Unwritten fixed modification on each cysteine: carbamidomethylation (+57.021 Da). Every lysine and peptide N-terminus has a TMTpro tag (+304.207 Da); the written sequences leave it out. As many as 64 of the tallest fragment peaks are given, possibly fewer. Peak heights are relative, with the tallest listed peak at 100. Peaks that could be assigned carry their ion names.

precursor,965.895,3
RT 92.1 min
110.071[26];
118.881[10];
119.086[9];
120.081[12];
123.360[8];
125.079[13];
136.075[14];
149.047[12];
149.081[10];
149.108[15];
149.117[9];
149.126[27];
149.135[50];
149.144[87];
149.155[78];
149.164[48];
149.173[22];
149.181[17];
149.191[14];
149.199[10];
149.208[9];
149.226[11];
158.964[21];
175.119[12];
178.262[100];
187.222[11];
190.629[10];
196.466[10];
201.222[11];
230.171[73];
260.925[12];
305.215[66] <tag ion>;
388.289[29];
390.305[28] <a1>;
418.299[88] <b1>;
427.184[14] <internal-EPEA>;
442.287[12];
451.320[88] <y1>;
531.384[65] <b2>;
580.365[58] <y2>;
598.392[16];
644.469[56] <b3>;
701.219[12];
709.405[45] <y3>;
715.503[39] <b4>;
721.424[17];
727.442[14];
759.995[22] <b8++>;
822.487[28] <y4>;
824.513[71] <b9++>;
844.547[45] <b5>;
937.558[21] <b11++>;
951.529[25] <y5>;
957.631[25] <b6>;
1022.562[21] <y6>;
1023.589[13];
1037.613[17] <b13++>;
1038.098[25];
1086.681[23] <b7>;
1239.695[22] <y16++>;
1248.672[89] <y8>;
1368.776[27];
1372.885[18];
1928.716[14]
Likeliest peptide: LLLAELEKEPEAEIEEK
ID confidence: 0.99
Other possibilities: none in contention
Modified residues: only the fixed ones | Formula: C112[13C]21H222N22[15N]6O41 | Backbone bonds with an ion: 15 of 16 | Precursor neutral mass: 2894.663 Da

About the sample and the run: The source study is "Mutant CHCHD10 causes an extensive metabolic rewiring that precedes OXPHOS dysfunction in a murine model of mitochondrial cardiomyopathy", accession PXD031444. Sample: Mus musculus. Experimental condition: material: heart. The sample was digested using trypsin. Fragment spectra were generated by HCD and measured on Orbitrap Fusion Lumos.